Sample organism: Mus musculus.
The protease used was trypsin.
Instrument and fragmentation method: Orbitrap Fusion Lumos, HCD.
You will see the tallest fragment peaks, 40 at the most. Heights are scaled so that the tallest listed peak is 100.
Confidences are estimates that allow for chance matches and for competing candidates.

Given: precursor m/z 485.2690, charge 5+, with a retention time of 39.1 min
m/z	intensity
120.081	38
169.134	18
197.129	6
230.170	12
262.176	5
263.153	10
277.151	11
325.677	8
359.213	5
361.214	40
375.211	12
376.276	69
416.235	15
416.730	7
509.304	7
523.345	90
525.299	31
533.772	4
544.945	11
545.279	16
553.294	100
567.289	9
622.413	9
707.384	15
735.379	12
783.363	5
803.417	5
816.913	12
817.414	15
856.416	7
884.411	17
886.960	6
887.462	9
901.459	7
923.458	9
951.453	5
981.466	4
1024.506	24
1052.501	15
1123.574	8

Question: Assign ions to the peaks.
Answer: 376.276: y1 +K[TMT6plex], 523.345: y2 +F, 262.176: y2^2+, 622.413: y3 +V, 359.213: b1 +[TMT6plex]-E, 416.235: b2 +G, 553.294: b3 +H, 277.151: b3^2+, 325.677: b4^2+ +P, 375.211: b5^2+ +V, 533.772: b8^2+ +TSE, 816.913: b13^2+, 544.945: b13^3+, 416.730: b6-18^2+, 525.299: a3, 169.134: int PV-28, 197.129: int PV, 567.289: int PSRPE, 120.081: immonium F, 230.170: cleaved tag, 545.279: b13^3+ isotope, 817.414: b13^2+ isotope

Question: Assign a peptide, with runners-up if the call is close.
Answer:
1) [TMT6plex]-EGHPVTSEPSRPEPAVFK[TMT6plex]: high, 99%

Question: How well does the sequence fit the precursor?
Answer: Referenced to the computed m/z of 485.2684, the error is +1.2 ppm.

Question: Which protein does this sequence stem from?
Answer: Thiosulfate sulfurtransferase (Tst, P52196), residues 137 to 154.

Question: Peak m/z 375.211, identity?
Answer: The peak at m/z 375.211 is b5^2+: the first 5 residues (EGHPV), charge 2+.